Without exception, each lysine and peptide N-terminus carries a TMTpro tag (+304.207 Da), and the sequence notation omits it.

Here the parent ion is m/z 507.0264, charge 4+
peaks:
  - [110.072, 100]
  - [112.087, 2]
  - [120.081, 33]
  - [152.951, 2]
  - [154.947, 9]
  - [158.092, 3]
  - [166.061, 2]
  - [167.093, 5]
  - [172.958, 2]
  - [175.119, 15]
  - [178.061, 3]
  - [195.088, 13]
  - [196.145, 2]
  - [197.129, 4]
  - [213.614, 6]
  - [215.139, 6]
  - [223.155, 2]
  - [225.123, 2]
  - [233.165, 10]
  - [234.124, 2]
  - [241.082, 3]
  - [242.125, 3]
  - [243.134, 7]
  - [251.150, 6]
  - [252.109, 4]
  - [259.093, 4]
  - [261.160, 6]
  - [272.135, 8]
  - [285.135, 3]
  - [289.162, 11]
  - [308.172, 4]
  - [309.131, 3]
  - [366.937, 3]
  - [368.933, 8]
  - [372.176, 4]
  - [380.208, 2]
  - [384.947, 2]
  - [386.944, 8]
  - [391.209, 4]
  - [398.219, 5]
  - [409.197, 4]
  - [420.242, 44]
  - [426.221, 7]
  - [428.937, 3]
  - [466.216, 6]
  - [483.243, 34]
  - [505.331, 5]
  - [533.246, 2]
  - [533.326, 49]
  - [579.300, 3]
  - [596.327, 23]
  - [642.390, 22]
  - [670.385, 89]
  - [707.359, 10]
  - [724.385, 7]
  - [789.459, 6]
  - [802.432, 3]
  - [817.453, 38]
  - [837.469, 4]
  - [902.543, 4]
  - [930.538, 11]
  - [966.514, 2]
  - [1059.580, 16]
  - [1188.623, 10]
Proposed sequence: DLHFLEELQLGHNR, probability 99%
Theoretical neutral mass: 2024.0764 Da
Mass error: +0.0 ppm
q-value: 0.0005
From protein: Insulin-like growth factor-binding protein complex acid labile subunit (IGFALS, P35858)
Residues: 312-325
Taxon: Homo sapiens
Annotated peaks:
110.072 → imm. H
112.087 → imm. R-NH3
120.081 → imm. F
158.092 → y1-NH3
167.093 → int. GH-CO
175.119 → y1
195.088 → int. GH
213.614 → y3^2+
215.139 → int. LE-CO
223.155 → int. LH-CO
225.123 → int. LE-H2O
233.165 → int. FL-CO
241.082 → int. EE-H2O
242.125 → y4^2+
243.134 → int. LE
251.150 → int. LH
252.109 → int. HN
259.093 → int. EE
261.160 → int. FL
272.135 → y2-NH3
285.135 → int. HF
289.162 → y2
308.172 → int. LGH
309.131 → int. GHN
372.176 → int. LEE
398.219 → int. LHF
409.197 → y3-NH3
420.242 → b1
426.221 → y3
466.216 → y4-NH3
483.243 → y4
505.331 → a2
533.326 → b2
579.300 → y5-NH3
596.327 → y5
642.390 → a3
670.385 → b3
707.359 → y6-NH3
724.385 → y6
789.459 → a4
817.453 → b4
837.469 → y7
902.543 → a5
930.538 → b5
966.514 → y8
1059.580 → b6
1188.623 → b7

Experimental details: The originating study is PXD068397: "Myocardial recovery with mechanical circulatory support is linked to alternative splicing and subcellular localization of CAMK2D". Species sampled: Homo sapiens. Enzyme: trypsin. Instrument: Q Exactive HF-X. The software merged each recognised isotope cluster into one peak at charge 1.